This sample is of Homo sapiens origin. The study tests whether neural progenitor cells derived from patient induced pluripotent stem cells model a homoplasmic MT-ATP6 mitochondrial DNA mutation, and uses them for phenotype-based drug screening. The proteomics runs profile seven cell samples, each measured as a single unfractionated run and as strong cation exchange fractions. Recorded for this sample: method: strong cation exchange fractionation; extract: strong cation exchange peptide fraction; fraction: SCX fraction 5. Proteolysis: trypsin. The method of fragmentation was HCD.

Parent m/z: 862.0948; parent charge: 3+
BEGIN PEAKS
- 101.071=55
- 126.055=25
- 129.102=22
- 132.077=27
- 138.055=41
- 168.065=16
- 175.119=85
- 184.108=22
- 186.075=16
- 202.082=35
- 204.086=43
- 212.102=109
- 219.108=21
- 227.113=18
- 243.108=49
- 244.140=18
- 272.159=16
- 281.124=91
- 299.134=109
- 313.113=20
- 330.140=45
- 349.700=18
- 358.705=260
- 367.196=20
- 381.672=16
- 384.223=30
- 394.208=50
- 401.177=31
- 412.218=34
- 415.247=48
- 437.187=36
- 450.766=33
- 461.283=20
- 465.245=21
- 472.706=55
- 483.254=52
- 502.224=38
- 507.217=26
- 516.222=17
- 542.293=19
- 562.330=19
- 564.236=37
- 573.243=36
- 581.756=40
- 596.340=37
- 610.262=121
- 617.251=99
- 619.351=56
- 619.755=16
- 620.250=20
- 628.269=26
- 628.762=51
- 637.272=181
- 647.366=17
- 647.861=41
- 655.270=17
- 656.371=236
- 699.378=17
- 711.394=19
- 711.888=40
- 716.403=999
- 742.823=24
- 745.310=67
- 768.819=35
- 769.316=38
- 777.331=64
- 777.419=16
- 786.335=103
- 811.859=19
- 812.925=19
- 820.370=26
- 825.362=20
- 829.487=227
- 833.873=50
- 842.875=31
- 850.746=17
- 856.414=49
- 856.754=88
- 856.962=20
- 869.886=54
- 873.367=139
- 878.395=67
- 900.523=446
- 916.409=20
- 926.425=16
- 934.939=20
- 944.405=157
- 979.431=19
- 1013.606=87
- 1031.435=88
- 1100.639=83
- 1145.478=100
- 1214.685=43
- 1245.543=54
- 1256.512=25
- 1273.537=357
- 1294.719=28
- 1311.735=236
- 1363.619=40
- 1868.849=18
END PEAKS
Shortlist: {"SREEDQQASNQPNSIALPGTSAKR": "confident, 99%"}
Molecular formula: C104H174N36O41
Monoisotopic mass: 2583.2637 Da
Precursor mass error: -0.4 ppm
Explained intensity: 88%
Protein's organism: Homo sapiens
Observed mass: 2583.263 Da
Stretches of unproven order: S1-R2, S21-K23
Explained peaks:
716.403,y7
900.523,y9
1273.537,b11
358.705,y7(2+)
1311.735,y13
656.371,y13(2+)
829.487,y8
637.272,b11(2+)
944.405,b8
873.367,b7
299.134,internal PNS
212.102,internal PN
786.335,b14(2+)
1145.478,b10
617.251,b5
281.124,internal PNS-18
856.754,precursor-17(3+)+i
1031.435,b9
1013.606,y10
175.119,y1
1100.639,y11
745.310,b6
878.395,b16(2+)
777.331,b14-18(2+)
619.351,y6
472.706,b8(2+)
101.071,immonium Q
1245.543,a11
869.886,b16-17(2+)
483.254,internal PNSIA
628.762,b11-17(2+)
833.873,b15-18(2+)
856.414,precursor-17(3+)
243.108,internal NQ
415.247,y8(2+)
330.140,internal SNQ
1214.685,y12
647.861,y13-17(2+)
711.888,y14-17(2+)
502.224,b4
564.236,b10-18(2+)
596.340,internal PNSIAL
437.187,b7(2+)
573.243,b10(2+)
202.082,internal SN
412.218,internal PNSI
450.766,y9(2+)
401.177,internal QASN
842.875,b15(2+)
1294.719,y13-17
507.217,b9-18(2+)
628.269,b11-18(2+)
1256.512,b11-17
742.823,b13(2+)
184.108,internal PN-28
916.409,a8
934.939,b17(2+)
461.283,y4
711.394,y14-18(2+)
562.330,y5
542.293,internal PGTSAK
349.700,y7-18(2+)
227.113,b2-17
244.140,b2
516.222,b9(2+)
647.366,y13-18(2+)
699.378,y7-17
926.425,b17-17(2+)
777.419,y15(2+)
272.159,internal SIA